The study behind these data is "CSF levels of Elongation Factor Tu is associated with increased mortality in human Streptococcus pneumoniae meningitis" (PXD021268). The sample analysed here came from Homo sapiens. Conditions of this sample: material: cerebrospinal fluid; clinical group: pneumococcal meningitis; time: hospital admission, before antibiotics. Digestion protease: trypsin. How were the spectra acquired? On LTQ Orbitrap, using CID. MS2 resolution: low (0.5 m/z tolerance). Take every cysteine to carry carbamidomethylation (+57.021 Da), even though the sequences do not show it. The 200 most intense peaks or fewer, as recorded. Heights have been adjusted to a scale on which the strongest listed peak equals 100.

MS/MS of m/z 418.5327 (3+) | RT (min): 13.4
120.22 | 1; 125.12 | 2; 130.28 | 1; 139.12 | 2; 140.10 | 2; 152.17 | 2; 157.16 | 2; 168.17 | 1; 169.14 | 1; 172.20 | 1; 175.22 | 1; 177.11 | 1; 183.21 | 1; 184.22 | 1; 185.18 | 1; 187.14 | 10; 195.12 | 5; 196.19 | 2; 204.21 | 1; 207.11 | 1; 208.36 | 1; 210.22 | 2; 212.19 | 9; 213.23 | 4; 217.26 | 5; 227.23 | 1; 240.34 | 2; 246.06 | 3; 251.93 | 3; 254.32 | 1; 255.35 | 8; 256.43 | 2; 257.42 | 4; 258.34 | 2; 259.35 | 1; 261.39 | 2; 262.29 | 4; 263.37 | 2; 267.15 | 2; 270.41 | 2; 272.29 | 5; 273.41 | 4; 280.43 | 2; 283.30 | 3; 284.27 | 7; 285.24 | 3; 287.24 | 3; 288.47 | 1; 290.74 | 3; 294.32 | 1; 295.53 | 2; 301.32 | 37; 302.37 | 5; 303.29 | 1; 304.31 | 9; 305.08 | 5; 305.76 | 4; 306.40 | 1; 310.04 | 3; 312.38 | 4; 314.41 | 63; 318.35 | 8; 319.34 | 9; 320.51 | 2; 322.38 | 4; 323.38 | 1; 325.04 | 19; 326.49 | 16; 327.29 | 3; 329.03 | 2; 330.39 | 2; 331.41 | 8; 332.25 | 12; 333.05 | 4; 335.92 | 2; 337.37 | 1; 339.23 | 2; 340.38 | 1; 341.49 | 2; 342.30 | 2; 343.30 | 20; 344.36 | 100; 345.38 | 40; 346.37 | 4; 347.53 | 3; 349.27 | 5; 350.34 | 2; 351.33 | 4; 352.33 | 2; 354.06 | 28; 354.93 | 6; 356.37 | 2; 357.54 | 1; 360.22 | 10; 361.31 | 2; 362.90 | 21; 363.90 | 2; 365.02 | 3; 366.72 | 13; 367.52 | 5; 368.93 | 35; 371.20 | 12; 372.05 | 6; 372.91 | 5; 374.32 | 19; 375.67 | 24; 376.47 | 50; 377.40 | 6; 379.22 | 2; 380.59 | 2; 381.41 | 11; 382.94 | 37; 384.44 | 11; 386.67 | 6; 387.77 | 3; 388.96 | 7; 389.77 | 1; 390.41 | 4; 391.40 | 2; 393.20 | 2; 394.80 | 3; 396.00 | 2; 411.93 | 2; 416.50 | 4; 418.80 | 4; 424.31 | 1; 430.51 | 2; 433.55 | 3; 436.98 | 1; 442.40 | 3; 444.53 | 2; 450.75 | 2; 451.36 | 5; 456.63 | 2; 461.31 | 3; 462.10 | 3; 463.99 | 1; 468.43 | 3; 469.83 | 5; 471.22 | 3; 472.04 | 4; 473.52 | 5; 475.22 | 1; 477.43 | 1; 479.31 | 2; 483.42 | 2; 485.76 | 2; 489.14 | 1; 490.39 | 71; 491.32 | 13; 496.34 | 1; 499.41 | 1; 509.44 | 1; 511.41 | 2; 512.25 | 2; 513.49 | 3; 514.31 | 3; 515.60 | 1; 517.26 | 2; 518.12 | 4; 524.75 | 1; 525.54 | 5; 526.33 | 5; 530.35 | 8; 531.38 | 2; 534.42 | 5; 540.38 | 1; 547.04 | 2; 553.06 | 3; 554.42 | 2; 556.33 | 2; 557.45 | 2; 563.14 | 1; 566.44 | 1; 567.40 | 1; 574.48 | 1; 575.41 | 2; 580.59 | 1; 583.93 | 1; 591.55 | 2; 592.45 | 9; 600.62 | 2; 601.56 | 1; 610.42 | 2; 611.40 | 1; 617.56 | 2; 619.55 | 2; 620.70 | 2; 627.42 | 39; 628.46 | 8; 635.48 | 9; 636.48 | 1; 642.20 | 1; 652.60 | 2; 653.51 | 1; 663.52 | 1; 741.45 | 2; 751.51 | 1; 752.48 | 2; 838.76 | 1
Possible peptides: {"SGRDPNHFRPA": "90%"}
Modified residues: none
Molecular formula: C53H80N20O16
Precursor error: -23.8 ppm
Explained intensity: 25%
Source protein: Serum amyloid A-2 protein (SAA2, P0DJI9)
Location: 106-116
Observed mass: 1252.576 Da
Specificity: one end was not made by the enzyme
Stretches of unproven order: S1-R3, D4-P5, N6-H7, P10-A11
Assignments:
y2	187.14
b3	301.32
y5²⁺ or b6²⁺	314.41
y3	343.30
y6²⁺	371.20
b7²⁺	382.94
y4	490.39
y4 iso1	491.32
y5 or b6	627.42
y6	741.45